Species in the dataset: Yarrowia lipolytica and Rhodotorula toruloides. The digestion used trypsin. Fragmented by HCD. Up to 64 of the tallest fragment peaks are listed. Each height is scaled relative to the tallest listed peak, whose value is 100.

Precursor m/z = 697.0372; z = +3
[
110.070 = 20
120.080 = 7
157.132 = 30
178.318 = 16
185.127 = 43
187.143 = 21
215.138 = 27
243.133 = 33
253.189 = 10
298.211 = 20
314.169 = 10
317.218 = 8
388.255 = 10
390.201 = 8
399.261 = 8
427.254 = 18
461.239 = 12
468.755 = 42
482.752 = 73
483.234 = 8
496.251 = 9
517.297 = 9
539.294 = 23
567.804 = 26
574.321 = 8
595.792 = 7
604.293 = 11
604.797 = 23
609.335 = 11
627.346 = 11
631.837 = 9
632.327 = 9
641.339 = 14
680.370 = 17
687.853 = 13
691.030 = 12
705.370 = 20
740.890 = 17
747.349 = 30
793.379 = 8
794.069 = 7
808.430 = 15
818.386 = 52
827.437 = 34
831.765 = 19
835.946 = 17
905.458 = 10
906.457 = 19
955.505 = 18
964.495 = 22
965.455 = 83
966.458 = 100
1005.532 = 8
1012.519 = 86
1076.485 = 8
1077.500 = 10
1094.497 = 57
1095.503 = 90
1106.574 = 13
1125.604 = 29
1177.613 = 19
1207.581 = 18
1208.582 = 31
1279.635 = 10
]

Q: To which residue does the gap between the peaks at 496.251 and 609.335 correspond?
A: That is a gap of 113.084, so it matches leucine or isoleucine (L/I) (residue mass 113.084).

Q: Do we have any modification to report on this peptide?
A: The answer is no.

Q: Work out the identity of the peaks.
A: 110.070 (imm. H); 120.080 (imm. F); 482.752 (b(8) 2+); 496.251 (y(4)); 539.294 (b(9) 2+); 567.804 (b(10) 2+); 609.335 (y(5)); 631.837 (y(11) 2+); 632.327 (b(11)-H2O 2+); 641.339 (b(11) 2+); 680.370 (y(6)); 691.030 (p-H2O 3+); 705.370 (b(12) 2+); 740.890 (b(13) 2+); 808.430 (y(7)); 827.437 (b(7)); 835.946 (y(15) 2+); 955.505 (y(8)); 964.495 (b(8)); 1012.519 (y(9)); 1125.604 (y(10))

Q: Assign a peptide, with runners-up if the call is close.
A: {"FDRPPTLHIGFQALSAYR": "99%"}
Probable second peptide in the scan: LAIEFADDEAGLK (2+, m/z 696.36): 185.127 (b(2)); 298.211 (b(3)); 317.218 (y(3)); 388.255 (y(4)); 427.254 (b(4)); 517.297 (y(5)); 574.321 (b(5)); 747.349 (y(7)); 818.386 (y(8)); 965.455 (y(9)); 1094.497 (y(10)); 1207.581 (y(11))